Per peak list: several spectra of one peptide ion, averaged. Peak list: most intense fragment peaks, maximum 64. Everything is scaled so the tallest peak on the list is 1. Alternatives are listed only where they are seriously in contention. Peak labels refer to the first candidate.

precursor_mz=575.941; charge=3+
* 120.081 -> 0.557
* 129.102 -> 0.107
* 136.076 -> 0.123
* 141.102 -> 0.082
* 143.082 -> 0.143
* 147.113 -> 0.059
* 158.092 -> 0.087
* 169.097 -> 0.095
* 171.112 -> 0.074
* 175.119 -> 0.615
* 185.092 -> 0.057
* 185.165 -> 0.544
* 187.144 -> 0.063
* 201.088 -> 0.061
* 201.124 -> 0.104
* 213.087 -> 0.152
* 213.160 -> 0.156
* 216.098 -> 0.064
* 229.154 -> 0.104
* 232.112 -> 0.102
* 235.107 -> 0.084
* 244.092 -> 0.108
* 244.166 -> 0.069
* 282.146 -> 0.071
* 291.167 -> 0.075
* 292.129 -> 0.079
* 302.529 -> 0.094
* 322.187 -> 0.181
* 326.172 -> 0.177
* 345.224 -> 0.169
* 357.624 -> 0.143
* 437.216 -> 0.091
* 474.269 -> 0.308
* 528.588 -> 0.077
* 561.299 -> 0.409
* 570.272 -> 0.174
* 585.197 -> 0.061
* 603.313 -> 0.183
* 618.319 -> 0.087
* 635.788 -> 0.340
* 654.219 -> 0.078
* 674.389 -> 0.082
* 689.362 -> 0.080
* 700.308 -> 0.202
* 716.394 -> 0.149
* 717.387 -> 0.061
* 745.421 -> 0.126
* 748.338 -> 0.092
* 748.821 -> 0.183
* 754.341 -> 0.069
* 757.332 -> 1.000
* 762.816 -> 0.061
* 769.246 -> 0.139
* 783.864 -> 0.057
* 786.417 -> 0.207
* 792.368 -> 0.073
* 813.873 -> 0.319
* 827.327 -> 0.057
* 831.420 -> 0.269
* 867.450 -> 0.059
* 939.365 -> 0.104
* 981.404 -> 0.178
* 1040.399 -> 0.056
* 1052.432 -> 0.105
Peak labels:
175.119: y1 +R
345.224: y3 +AV
474.269: y4 +E
561.299: y5 +S
674.389: y6 +L
745.421: y7 +A
570.272: y11^2+
635.788: y12^2+ +M
700.308: y13^2+ +E
757.332: y14^2+ +N
813.873: y15^2+ +L
213.160: b2 +VL
981.404: b9
1052.432: b10 +A
158.092: y1-17
748.338: y14-18^2+
748.821: y14-17^2+
185.165: a2
143.082: int AA
171.112: int AV
201.088: int EA
201.124: int LS
216.098: int NE-28
244.092: int NE
Peptide call: VLNEMAADDALSEAVR with a sodium ion in place of a proton (+21.982 Da); the site is not settled (99%)

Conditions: The sample analysed here came from Escherichia coli. The spectra were recorded with HCD fragmentation.